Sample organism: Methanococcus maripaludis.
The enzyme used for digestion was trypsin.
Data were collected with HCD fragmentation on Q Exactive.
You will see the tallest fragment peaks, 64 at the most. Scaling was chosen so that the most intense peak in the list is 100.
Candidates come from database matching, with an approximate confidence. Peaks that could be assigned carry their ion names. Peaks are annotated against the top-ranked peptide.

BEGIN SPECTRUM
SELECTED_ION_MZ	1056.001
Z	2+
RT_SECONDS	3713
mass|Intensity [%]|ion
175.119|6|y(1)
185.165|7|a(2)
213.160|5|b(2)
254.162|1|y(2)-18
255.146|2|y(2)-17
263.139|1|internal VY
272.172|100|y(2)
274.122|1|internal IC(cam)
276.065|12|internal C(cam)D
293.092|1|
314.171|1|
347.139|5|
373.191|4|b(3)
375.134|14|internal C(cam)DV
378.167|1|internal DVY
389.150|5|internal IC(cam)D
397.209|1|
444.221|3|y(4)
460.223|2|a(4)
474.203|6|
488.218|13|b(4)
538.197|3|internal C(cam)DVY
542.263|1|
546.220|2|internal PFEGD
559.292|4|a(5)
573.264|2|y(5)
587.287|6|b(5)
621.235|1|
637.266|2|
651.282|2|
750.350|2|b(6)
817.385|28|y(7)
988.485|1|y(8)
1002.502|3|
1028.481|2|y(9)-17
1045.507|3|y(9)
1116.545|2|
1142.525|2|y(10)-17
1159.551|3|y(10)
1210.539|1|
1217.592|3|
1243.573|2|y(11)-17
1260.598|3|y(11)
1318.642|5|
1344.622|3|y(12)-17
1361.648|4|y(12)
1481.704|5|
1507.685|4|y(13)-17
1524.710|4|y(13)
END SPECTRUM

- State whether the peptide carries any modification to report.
  Yes. On the peptide: carbamidomethylation on C3 and carbamylation on K11.

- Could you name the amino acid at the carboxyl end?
  Arginine (R)

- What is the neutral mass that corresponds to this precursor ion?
  With 1.00728 as the proton mass, (m/z − 1.00728) × 2 = 2109.987 Da.

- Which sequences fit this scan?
  VIC(cam)DVYTTNGK(carb)PFEGDPR
ID confidence: highly likely, 90%